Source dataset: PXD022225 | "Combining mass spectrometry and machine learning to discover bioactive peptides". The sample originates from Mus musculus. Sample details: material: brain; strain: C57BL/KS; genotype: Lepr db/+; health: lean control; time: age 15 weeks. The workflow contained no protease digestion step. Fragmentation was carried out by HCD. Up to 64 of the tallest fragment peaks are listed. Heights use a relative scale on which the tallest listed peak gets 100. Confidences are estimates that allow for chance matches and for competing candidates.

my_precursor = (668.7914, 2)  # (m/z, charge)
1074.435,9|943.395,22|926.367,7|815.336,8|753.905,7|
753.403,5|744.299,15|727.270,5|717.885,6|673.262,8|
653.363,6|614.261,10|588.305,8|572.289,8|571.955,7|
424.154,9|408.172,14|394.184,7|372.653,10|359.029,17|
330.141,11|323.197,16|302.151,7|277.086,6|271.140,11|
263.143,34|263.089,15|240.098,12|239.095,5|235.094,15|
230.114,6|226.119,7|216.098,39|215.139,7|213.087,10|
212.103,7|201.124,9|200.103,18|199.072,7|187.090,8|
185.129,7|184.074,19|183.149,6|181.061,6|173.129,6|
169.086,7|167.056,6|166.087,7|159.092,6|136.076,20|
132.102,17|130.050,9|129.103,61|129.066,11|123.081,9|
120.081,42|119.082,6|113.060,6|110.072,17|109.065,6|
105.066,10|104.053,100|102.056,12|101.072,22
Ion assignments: 101.072 (imm Q); 104.053 (imm M); 132.102 (y1); 199.072 (b2-NH3); 216.098 (b2); 263.143 (y2); 271.140 (internal AAQ); 330.141 (b3); 394.184 (y3); 614.261 (internal PDMAAQ); 673.262 (b6); 727.270 (b7-NH3); 744.299 (b7); 815.336 (b8); 926.367 (b9-NH3); 943.395 (b9); 1074.435 (b10)
Peptide: SQNPDMAAQMML
How sure: 0.99
Formula: C53H89N15O19S3; Monoisotopic mass: 1335.5621 Da; Mass error: +4.6 ppm; Intensity explained: 39%